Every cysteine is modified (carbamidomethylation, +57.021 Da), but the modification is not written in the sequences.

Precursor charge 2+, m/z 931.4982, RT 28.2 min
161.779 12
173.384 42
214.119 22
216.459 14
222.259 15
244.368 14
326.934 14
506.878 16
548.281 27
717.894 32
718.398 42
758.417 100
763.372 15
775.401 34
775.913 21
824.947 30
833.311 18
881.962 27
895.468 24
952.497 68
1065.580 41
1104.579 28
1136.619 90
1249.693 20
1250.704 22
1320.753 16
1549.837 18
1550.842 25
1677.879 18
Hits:
* VNVN(deam)GGAIALGHPLGASGTR [confident, 98%]
Formula: C79H132N26O26
Calculated monoisotopic mass: 1860.9806 Da
Backbone bonds with an ion: 12 of 19
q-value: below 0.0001
Organism: Ferrimicrobium acidiphilum
Precursor neutral mass: 1860.982 Da
Order taken from the database: P13-L14, G15-R20
Annotation: 758.417: y8, 1136.619: y12, 952.497: y10, 718.398: y16 2+ 13C, 1065.580: y11, 775.401: y17 2+, 717.894: y16 2+, 824.947: y18 2+, 1104.579: b12, 881.962: y19 2+, 548.281: y6, 895.468: y9, 1250.704: y13 13C, 214.119: b2, 1249.693: y13, 1320.753: y14

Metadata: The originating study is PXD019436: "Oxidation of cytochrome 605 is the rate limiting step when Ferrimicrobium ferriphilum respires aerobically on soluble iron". The sample originates from Ferrimicrobium acidiphilum DSM 19497. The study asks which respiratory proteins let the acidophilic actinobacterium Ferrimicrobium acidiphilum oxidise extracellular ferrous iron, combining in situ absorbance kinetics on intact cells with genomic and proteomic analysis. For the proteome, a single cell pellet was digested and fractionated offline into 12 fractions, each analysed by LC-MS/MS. The sample: strain: DSM 19497; material: cells. Digestion protease: trypsin. Fragment spectra were generated by HCD and measured on Orbitrap Fusion.